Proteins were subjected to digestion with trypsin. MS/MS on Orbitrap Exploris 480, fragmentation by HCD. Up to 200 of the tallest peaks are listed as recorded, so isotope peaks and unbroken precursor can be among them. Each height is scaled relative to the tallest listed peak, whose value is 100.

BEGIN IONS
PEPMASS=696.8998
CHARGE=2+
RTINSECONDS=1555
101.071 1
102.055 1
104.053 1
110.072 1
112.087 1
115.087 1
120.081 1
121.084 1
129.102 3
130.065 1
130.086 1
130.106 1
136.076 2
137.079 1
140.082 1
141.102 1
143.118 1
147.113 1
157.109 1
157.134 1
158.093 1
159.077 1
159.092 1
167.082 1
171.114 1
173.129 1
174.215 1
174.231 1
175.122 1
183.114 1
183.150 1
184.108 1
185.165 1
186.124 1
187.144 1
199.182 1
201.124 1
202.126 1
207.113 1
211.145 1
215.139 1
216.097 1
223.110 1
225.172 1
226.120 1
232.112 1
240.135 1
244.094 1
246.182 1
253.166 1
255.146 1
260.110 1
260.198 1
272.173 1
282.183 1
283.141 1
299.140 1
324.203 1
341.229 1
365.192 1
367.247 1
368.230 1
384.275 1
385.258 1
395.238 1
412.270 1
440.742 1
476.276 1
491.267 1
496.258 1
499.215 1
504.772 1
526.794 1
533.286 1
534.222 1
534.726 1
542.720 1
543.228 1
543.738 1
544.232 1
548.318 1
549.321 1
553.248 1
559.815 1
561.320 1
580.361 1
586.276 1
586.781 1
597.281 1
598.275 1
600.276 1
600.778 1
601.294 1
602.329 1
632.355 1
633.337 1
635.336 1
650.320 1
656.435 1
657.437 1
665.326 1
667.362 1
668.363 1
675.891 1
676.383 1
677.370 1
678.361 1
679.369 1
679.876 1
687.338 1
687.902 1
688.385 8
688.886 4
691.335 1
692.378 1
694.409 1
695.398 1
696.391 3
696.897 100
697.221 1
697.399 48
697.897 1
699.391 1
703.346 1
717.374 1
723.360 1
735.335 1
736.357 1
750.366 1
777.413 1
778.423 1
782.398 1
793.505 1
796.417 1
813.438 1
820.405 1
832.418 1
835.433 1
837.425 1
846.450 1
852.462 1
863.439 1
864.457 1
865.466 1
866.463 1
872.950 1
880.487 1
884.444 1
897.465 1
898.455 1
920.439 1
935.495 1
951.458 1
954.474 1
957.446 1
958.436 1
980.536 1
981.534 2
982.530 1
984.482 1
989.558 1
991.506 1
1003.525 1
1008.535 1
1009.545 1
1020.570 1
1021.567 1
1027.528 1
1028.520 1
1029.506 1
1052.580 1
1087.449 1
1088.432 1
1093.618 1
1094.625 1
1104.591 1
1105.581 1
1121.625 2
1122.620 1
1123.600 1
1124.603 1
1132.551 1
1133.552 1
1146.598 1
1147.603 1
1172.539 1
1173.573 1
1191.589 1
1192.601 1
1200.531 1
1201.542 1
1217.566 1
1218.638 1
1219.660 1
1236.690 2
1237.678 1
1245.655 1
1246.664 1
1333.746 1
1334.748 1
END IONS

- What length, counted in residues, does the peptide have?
  The peptide has 12 residues.

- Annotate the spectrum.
  y1 at 175.122, y2 at 272.173, y3 at 385.258, y5 at 699.391, y6 at 813.438, y8 at 981.534, y8^2+ at 491.267, y9 at 1052.580, y9^2+ at 526.794, y10 at 1123.600, y11 at 1236.690, b3 at 341.229, b4 at 412.270, b6 at 580.361, b7 at 694.409, b8 at 880.487, b8^2+ at 440.742, b9 at 1008.535, b9^2+ at 504.772, b10 at 1121.625, b10^2+ at 561.320, y1-18 at 157.109, y1-17 at 158.093, y2-17 at 255.146, y3-18 at 367.247, y3-17 at 368.230, y6-17 at 796.417, y11-17 at 1219.660, b2-17 at 253.166, b3-17 at 324.203, b4-17 at 395.238, b7-18 at 676.383, b7-17 at 677.370, b8-17 at 863.439, b9-17 at 991.506, b9-17^2+ at 496.258, b10-17 at 1104.591, a4 at 384.275, precursor-18^2+ at 687.902, precursor-17^2+ at 688.385, precursor^2+ at 696.897, internal-LP-28 at 183.150, internal-LP at 211.145, internal-AAP at 240.135, internal-PAN at 283.141, internal-PANWQ at 597.281, immonium Q at 101.071, immonium R-17 at 112.087, immonium W at 159.092, precursor-17^2+ isotope at 688.886, precursor^2+ isotope at 697.399, precursor^2+ 2nd isotope at 697.897, y8 isotope at 982.530, b9 isotope at 1009.545, b10 isotope at 1122.620, y10 isotope at 1124.603

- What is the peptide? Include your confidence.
  #1 RLAAPANWQLPR | very high, 99%